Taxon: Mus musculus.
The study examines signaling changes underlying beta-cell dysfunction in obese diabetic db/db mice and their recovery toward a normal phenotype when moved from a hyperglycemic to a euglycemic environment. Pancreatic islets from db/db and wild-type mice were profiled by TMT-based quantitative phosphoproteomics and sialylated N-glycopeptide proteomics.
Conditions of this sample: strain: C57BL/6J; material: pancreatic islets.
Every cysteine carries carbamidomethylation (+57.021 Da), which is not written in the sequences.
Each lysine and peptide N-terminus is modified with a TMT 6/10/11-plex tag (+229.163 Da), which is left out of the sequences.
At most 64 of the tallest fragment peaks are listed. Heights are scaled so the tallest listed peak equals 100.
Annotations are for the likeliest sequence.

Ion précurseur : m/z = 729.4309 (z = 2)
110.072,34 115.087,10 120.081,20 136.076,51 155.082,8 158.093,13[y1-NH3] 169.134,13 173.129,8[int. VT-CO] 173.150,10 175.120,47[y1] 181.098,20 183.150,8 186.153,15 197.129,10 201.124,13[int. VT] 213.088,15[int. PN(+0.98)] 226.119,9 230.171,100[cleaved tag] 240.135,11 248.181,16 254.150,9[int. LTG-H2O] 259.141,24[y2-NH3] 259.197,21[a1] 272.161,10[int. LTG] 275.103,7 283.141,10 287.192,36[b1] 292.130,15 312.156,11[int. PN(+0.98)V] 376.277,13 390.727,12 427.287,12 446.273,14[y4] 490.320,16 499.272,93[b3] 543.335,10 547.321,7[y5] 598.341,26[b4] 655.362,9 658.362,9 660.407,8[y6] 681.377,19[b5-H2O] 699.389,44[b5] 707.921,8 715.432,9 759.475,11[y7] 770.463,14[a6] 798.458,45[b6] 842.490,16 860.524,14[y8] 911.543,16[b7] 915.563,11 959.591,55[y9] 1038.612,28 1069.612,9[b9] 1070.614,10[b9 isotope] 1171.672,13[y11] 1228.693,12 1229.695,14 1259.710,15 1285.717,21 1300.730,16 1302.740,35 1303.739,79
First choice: GPN(+0.98)VTVLTGLTR
Estimated probability: 0.99
Mods: deamidation on N3
Error: +1.4 ppm
Share of listed intensity explained: 54%
Cleavages seen: 9 of 11
Order not shown by the fragments: P2-N3, L10-T11